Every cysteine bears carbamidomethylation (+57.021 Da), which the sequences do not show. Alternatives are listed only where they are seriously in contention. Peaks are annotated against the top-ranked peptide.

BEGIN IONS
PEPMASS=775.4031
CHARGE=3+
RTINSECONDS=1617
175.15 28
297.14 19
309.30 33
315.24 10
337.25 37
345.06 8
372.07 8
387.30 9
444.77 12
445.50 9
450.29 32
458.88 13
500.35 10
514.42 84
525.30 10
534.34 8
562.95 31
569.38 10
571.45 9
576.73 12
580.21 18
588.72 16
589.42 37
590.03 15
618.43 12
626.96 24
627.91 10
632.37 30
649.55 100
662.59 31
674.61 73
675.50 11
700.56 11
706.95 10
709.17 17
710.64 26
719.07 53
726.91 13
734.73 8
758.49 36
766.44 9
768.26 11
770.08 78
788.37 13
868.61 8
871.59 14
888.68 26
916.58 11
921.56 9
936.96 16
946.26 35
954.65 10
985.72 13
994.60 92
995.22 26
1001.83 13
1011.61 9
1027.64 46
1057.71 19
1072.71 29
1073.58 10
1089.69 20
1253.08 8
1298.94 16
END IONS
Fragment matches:
y5²⁺ or a4	309.30
b4	337.25
b9²⁺	450.29
b10²⁺	514.42
b11²⁺	562.95
b6	571.45
b12²⁺	626.96
y12²⁺	649.55
b13²⁺	662.59
y6	674.61
y6 13C	675.50
b7	700.56
b14²⁺	719.07
y16-H2O²⁺	868.61
y8-NH3 or a9	871.59
y8	888.68
y17²⁺	946.26
b19²⁺	954.65
y18-H2O²⁺	985.72
y18²⁺	994.60
y9	1001.83
b20²⁺	1011.61
b10	1027.64
y10	1072.71
y10 13C	1073.58
b21²⁺ or y20-H2O²⁺	1089.69
Putative peptide: GAAHPHEAQQPQALDVGSLNRK
Confidence: 0.99
Modified residues: none
Elemental formula: C98H158N34O32
Calculated mass: 2323.1781 Da
Precursor mass error: +4.0 ppm
Share of listed intensity explained: 58%
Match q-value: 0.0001
From protein: Large ribosomal subunit protein uL13 (rplM, A9W605)
Residues: 128-149
Observed mass: 2323.187 Da

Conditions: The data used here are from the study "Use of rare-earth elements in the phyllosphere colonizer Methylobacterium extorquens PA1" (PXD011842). Origin (species): Methylorubrum extorquens PA1. The digest was prepared with trypsin. Measured on Orbitrap Fusion (HCD). The fragment scans are low resolution (about ±0.5 m/z).